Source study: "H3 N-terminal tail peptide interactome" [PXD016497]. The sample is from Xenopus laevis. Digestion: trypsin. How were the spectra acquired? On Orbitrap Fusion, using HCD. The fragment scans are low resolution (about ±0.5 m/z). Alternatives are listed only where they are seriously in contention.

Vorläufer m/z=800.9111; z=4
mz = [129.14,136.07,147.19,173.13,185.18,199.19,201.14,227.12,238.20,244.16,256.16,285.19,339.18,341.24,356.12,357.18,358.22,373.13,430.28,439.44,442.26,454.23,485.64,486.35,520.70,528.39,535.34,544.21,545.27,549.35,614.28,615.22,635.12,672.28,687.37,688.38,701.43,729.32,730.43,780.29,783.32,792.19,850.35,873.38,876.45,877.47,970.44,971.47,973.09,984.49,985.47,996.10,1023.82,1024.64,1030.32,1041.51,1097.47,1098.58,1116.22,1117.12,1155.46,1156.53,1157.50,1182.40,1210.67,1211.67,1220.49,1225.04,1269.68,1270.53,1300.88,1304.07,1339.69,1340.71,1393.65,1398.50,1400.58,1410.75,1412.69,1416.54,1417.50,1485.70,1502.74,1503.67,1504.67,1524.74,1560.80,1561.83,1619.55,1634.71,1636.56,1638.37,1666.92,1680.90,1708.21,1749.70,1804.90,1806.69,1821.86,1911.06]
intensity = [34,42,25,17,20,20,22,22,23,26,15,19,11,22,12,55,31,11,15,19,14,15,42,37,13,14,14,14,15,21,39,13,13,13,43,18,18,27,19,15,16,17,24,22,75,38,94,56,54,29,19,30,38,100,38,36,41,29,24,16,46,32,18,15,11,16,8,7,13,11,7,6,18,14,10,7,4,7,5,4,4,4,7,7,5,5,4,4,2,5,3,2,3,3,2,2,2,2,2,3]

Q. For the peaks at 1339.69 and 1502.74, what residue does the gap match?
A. Gap: 163.05 | Match: tyrosine (Y) | Residue mass: 163.06

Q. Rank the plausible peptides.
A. LGNPTRSEELIEYGPFKDIAPWSQDPLK, secure, 98%

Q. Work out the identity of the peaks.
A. y1-H2O (129.14), Imm-Y (136.07), y1 (147.19), b3 (285.19), y3-H2O (339.18), y3 (357.18), y4-H2O (454.23), y8²⁺ (485.64), b10²⁺ (549.35), y6 (687.37), y6 isotope (688.38), b14²⁺ (780.29), y15²⁺ (850.35), y7 (873.38), y8 (970.44), y8 isotope (971.47), y25³⁺ (973.09), b9 (984.49), b9 isotope (985.47), y17²⁺ (996.10), b18²⁺ (1023.82), y9 (1041.51), b10 (1097.47), b10 isotope (1098.58), b20²⁺ (1116.22), b11 (1210.67), y11 (1269.68), y11 isotope (1270.53), b12 (1339.69), b12 isotope (1340.71), b13-NH3 (1485.70), b13 (1502.74), b13 isotope (1503.67), y15-H2O (1680.90)

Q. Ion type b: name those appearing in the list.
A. b3, b9, b10, b11, b12, b13, b14, b18 and b20.

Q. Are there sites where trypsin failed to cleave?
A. Yes: after R6 and K17 (2 in all).